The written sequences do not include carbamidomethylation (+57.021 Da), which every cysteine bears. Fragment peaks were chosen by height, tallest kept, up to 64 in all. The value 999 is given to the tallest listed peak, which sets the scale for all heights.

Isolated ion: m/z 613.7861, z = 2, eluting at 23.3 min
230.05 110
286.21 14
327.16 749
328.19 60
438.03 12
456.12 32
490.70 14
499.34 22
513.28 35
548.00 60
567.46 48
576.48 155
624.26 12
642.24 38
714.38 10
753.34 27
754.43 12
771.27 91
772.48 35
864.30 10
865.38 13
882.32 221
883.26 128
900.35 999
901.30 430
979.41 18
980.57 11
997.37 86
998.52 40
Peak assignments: 230.05 y3 | 327.16 y4 | 456.12 y5 | 499.34 b8^2 | 513.28 b4 | 576.48 b10^2 | 624.26 b5-H2O | 642.24 b5 | 753.34 b6-H2O | 771.27 b6 | 882.32 b7-H2O | 883.26 b7-H2O isotope | 900.35 b7 | 901.30 b7 isotope | 979.41 b8-H2O | 980.57 b8-H2O isotope | 997.37 b8 | 998.52 b8 isotope
Peptide candidates:
- ERLNEEEPPGG | 0.99
PTMs: none
Molecular formula: C50H79N15O21
Calculated monoisotopic mass: 1225.5575 Da
Cleavages seen: 6 of 10
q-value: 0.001
Protein's organism: Homo sapiens
Termini: one end was not made by the enzyme
Order not fixed by the main ion series: E1-N4, P9-G10

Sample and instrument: Species sampled: Homo sapiens. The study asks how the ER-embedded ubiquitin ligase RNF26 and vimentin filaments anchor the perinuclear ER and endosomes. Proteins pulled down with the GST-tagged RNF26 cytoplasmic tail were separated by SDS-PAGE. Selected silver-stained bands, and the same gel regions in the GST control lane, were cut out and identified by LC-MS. Experimental condition: material: gel band from GST pull-down; extract: in-gel tryptic digest of silver-stained SDS-PAGE band. For digestion, trypsin was used. Spectra from LTQ FT Ultra, fragmentation method CID. Expect fragment mass errors of up to 0.5 m/z.